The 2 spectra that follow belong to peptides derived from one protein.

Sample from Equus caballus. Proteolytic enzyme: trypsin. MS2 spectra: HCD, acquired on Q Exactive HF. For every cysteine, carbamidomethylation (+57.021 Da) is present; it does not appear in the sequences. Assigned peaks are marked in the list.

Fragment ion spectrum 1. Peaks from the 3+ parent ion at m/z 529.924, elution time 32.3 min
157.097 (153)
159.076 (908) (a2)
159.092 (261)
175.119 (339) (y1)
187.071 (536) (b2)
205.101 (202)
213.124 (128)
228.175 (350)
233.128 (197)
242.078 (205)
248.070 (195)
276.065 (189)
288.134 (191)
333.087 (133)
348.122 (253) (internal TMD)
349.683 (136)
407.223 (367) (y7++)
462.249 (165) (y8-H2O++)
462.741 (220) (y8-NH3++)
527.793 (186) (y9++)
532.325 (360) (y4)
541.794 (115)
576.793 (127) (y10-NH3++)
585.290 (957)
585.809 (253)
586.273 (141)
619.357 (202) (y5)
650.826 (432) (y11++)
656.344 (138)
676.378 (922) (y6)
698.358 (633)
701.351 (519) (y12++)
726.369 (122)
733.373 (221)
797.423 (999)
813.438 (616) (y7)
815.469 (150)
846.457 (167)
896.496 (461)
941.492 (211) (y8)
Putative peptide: GETMDLQHGSPFLR (high, 99%)
Probably co-isolated: DCGATWVVLGHSER (3+), giving b2 at 276.07, b3 at 333.09, y6 at 698.36, y7 at 797.42, y8 at 896.50

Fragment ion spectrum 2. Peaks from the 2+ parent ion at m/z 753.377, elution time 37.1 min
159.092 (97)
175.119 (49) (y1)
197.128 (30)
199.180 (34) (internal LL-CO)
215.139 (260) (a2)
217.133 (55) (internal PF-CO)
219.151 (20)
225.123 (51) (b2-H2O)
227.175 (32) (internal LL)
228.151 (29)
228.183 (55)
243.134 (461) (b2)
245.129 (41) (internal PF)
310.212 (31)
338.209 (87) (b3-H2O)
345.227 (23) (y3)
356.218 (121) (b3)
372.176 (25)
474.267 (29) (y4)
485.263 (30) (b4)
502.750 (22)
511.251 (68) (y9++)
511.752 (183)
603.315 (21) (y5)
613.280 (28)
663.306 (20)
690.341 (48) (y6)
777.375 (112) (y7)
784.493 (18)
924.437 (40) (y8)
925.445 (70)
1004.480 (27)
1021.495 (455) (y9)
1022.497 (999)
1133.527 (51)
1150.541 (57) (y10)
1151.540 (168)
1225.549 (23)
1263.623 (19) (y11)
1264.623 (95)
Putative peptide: ELLEPFSSEEAVR (high, 99%)

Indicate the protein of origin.
L-lactate dehydrogenase (LDHAL6B, A0A9L0SXS2).

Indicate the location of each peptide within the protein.
ELLEPFSSEEAVR (48-60), GETMDLQHGSPFLR (101-114).

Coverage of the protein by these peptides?
8% of the protein: 27 of 351 residues.